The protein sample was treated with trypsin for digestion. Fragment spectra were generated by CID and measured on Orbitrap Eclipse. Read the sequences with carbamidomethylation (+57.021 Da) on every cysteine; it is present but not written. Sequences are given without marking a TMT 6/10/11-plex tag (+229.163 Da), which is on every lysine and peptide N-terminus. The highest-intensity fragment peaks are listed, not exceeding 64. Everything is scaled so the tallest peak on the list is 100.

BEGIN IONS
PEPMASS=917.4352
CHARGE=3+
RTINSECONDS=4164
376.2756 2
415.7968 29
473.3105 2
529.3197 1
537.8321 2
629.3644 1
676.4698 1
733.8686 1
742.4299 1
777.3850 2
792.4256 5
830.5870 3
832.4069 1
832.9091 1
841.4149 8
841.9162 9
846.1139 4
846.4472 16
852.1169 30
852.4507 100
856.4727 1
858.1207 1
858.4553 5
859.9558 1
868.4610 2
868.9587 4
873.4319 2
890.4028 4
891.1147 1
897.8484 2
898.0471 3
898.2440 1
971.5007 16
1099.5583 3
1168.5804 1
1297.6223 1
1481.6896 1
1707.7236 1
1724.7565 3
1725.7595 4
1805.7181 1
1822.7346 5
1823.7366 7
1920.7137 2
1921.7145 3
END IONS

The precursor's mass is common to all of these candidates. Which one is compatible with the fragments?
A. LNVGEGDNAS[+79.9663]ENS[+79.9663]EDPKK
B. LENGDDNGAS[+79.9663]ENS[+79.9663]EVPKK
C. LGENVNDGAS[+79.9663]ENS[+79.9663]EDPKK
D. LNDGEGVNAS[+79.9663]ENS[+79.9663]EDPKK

LGENVNDGAS[+79.9663]ENS[+79.9663]EDPKK, labeled C. Matches (b and y ions) = 9 for A, 5 for B, 12 for C and 8 for D.

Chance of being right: 0.99
Marked peaks: 376.2756 -> y1, 830.5870 -> y3, 415.7968 -> y3++, 473.3105 -> y4++, 537.8321 -> y5++, 890.4028 -> y11++, 529.3197 -> b3, 742.4299 -> b5, 856.4727 -> b6, 971.5007 -> b7, 1099.5583 -> b9, 1920.7137 -> b15, 629.3644 -> y7-H3PO4++, 733.8686 -> y8-H2O++, 777.3850 -> y9-H3PO4++, 841.4149 -> y11-H3PO4++, 1168.5804 -> b10-H3PO4, 1297.6223 -> b11-H3PO4, 1822.7346 -> b15-H3PO4, 841.9162 -> y11-H3PO4++ M+1, 1823.7366 -> b15-H3PO4 M+1, 1921.7145 -> b15 M+1